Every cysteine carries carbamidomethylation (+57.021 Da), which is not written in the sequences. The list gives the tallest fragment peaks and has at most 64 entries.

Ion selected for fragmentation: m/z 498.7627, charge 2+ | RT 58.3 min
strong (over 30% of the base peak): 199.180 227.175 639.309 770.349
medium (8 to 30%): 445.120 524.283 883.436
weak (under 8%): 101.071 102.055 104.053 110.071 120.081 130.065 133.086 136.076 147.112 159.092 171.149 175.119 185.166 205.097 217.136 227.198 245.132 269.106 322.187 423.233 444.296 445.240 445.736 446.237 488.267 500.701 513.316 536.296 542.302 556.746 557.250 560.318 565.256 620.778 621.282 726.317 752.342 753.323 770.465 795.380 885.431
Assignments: y1 +R 175.119, y2 +F 322.187, y3 +T 423.233, y4 +T 524.283, y5 +D 639.309, y6 +M 770.349, y7 +L 883.436, b2 +LL 227.175, y6-H2O 752.342, y6-NH3 753.323, a2 199.180, internal LM-CO 217.136, internal LM 245.132, imm. M 104.053, imm. F 120.081
First choice: LLMDTTFR
Match probability: 99%
Elemental formula: C44H73N11O13S
Precursor mass error: -0.2 ppm
Cleavages seen: 7 of 7
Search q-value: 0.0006
From protein: Pyruvate carboxylase, mitochondrial (Pc, P52873)
Residues: 564-571
Order not fixed by the main ion series: none

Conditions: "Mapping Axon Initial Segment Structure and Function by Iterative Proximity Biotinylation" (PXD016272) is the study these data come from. The sample originates from Rattus norvegicus. The sample: strain: Sprague-Dawley; material: primary hippocampal neurons; extract: streptavidin pull-down of biotinylated proteins. The digest was prepared with trypsin. Fragmentation mode: HCD.